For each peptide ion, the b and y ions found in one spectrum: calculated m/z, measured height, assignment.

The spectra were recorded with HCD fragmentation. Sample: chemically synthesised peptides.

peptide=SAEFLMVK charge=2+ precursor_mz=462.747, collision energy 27
peak_mz=147.113; intensity=159; ion=y1,
peak_mz=159.076; intensity=551; ion=b2,
peak_mz=246.181; intensity=175; ion=y2,
peak_mz=288.119; intensity=97; ion=b3,
peak_mz=377.222; intensity=193; ion=y3,
peak_mz=419.231; intensity=12; ion=y7++,
peak_mz=435.187; intensity=17; ion=b4,
peak_mz=548.271; intensity=13; ion=b5,
peak_mz=637.374; intensity=492; ion=y5,
peak_mz=766.417; intensity=999; ion=y6,
peak_mz=837.454; intensity=119; ion=y7

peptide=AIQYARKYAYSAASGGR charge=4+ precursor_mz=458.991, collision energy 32
peak_mz=145.085; intensity=10; ion=y3++,
peak_mz=175.119; intensity=113; ion=y1,
peak_mz=185.128; intensity=162; ion=b2,
peak_mz=188.601; intensity=102; ion=y4++,
peak_mz=224.119; intensity=31; ion=y5++,
peak_mz=232.140; intensity=80; ion=y2,
peak_mz=259.638; intensity=3; ion=y6++,
peak_mz=289.162; intensity=473; ion=y3,
peak_mz=313.187; intensity=114; ion=b3,
peak_mz=352.198; intensity=3; ion=b6++,
peak_mz=376.194; intensity=999; ion=y4,
peak_mz=384.685; intensity=2; ion=y8++,
peak_mz=410.221; intensity=4; ion=b10+++,
peak_mz=416.245; intensity=3; ion=b7++,
peak_mz=439.231; intensity=4; ion=b11+++,
peak_mz=447.231; intensity=419; ion=y5,
peak_mz=476.250; intensity=25; ion=b4,
peak_mz=497.777; intensity=12; ion=b8++,
peak_mz=507.592; intensity=9; ion=y14+++,
peak_mz=518.268; intensity=93; ion=y6,
peak_mz=533.296; intensity=14; ion=b9++,
peak_mz=547.287; intensity=13; ion=b5,
peak_mz=550.278; intensity=29; ion=y15+++,
peak_mz=553.614; intensity=20; ion=b16+++,
peak_mz=587.973; intensity=6; ion=y16+++,
peak_mz=605.300; intensity=72; ion=y7,
peak_mz=614.827; intensity=13; ion=b10++,
peak_mz=658.343; intensity=19; ion=b11++,
peak_mz=679.352; intensity=13; ion=y13++,
peak_mz=693.862; intensity=16; ion=b12++,
peak_mz=703.389; intensity=12; ion=b6,
peak_mz=729.380; intensity=4; ion=b13++,
peak_mz=760.884; intensity=13; ion=y14++,
peak_mz=768.363; intensity=13; ion=y8,
peak_mz=831.484; intensity=7; ion=b7,
peak_mz=839.401; intensity=7; ion=y9,
peak_mz=881.455; intensity=16; ion=y16++,
peak_mz=994.547; intensity=7; ion=b8,
peak_mz=1065.584; intensity=8; ion=b9

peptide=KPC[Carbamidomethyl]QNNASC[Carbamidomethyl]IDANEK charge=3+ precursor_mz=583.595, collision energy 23
peak_mz=226.155; intensity=76; ion=b2,
peak_mz=276.155; intensity=29; ion=y2,
peak_mz=345.177; intensity=131; ion=y6++,
peak_mz=371.669; intensity=682; ion=b6++,
peak_mz=390.198; intensity=34; ion=y3,
peak_mz=407.187; intensity=685; ion=b7++,
peak_mz=425.192; intensity=330; ion=y7++,
peak_mz=450.703; intensity=221; ion=b8++,
peak_mz=461.235; intensity=136; ion=y4,
peak_mz=468.708; intensity=316; ion=y8++,
peak_mz=504.227; intensity=61; ion=y9++,
peak_mz=530.719; intensity=80; ion=b9++,
peak_mz=561.248; intensity=39; ion=y10++,
peak_mz=576.262; intensity=758; ion=y5,
peak_mz=587.261; intensity=61; ion=b10++,
peak_mz=628.287; intensity=60; ion=b5,
peak_mz=689.346; intensity=673; ion=y6,
peak_mz=742.330; intensity=304; ion=b6,
peak_mz=813.367; intensity=260; ion=b7,
peak_mz=849.377; intensity=794; ion=y7,
peak_mz=900.399; intensity=165; ion=b8,
peak_mz=936.409; intensity=999; ion=y8,
peak_mz=1007.446; intensity=84; ion=y9,
peak_mz=1060.430; intensity=77; ion=b9

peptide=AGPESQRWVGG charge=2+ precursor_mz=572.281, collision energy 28
peak_mz=129.066; intensity=16; ion=b2,
peak_mz=133.061; intensity=26; ion=y2,
peak_mz=226.119; intensity=80; ion=b3,
peak_mz=232.129; intensity=20; ion=y3,
peak_mz=355.161; intensity=29; ion=b4,
peak_mz=363.680; intensity=11; ion=b7++,
peak_mz=418.208; intensity=9; ion=y4,
peak_mz=456.720; intensity=89; ion=b8++,
peak_mz=506.254; intensity=999; ion=b9++,
peak_mz=508.251; intensity=315; ion=y9++,
peak_mz=534.765; intensity=9; ion=b10++,
peak_mz=536.762; intensity=45; ion=y10++,
peak_mz=574.310; intensity=38; ion=y5,
peak_mz=702.368; intensity=67; ion=y6,
peak_mz=726.353; intensity=20; ion=b7,
peak_mz=789.400; intensity=143; ion=y7,
peak_mz=912.432; intensity=36; ion=b8,
peak_mz=918.443; intensity=45; ion=y8,
peak_mz=1011.501; intensity=151; ion=b9,
peak_mz=1015.496; intensity=22; ion=y9,
peak_mz=1072.517; intensity=8; ion=y10

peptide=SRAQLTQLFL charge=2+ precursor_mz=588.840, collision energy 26
peak_mz=132.102; intensity=49; ion=y1,
peak_mz=244.140; intensity=10; ion=b2,
peak_mz=278.664; intensity=2; ion=b5++,
peak_mz=279.170; intensity=448; ion=y2,
peak_mz=315.178; intensity=4; ion=b3,
peak_mz=329.188; intensity=21; ion=b6++,
peak_mz=392.254; intensity=31; ion=y3,
peak_mz=393.217; intensity=175; ion=b7++,
peak_mz=443.236; intensity=34; ion=b4,
peak_mz=449.759; intensity=374; ion=b8++,
peak_mz=520.313; intensity=15; ion=y4,
peak_mz=523.293; intensity=87; ion=b9++,
peak_mz=556.320; intensity=98; ion=b5,
peak_mz=621.361; intensity=9; ion=y5,
peak_mz=657.368; intensity=83; ion=b6,
peak_mz=785.426; intensity=529; ion=b7,
peak_mz=898.510; intensity=999; ion=b8,
peak_mz=1045.579; intensity=122; ion=b9

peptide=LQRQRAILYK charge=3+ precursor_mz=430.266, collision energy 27
peak_mz=147.113; intensity=171; ion=y1,
peak_mz=310.176; intensity=55; ion=y2,
peak_mz=341.709; intensity=30; ion=b5++,
peak_mz=377.228; intensity=22; ion=b6++,
peak_mz=423.260; intensity=11; ion=y3,
peak_mz=433.770; intensity=144; ion=b7++,
peak_mz=446.274; intensity=11; ion=y7++,
peak_mz=490.312; intensity=627; ion=b8++,
peak_mz=571.843; intensity=999; ion=b9++,
peak_mz=607.381; intensity=12; ion=y5,
peak_mz=979.616; intensity=13; ion=b8

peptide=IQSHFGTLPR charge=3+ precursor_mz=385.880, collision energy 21
peak_mz=175.119; intensity=49; ion=y1,
peak_mz=242.150; intensity=111; ion=b2,
peak_mz=272.166; intensity=723; ion=y5++,
peak_mz=272.172; intensity=723; ion=y2,
peak_mz=345.700; intensity=42; ion=y6++,
peak_mz=385.256; intensity=218; ion=y3,
peak_mz=414.230; intensity=318; ion=y7++,
peak_mz=457.746; intensity=999; ion=y8++,
peak_mz=466.241; intensity=49; ion=b4,
peak_mz=486.303; intensity=74; ion=y4,
peak_mz=521.775; intensity=911; ion=y9++,
peak_mz=543.325; intensity=491; ion=y5,
peak_mz=690.393; intensity=302; ion=y6,
peak_mz=827.452; intensity=37; ion=y7

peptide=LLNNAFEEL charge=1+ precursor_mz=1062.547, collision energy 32
peak_mz=227.175; intensity=415; ion=b2,
peak_mz=341.218; intensity=280; ion=b3,
peak_mz=455.261; intensity=270; ion=b4,
peak_mz=526.298; intensity=999; ion=b5,
peak_mz=673.367; intensity=177; ion=b6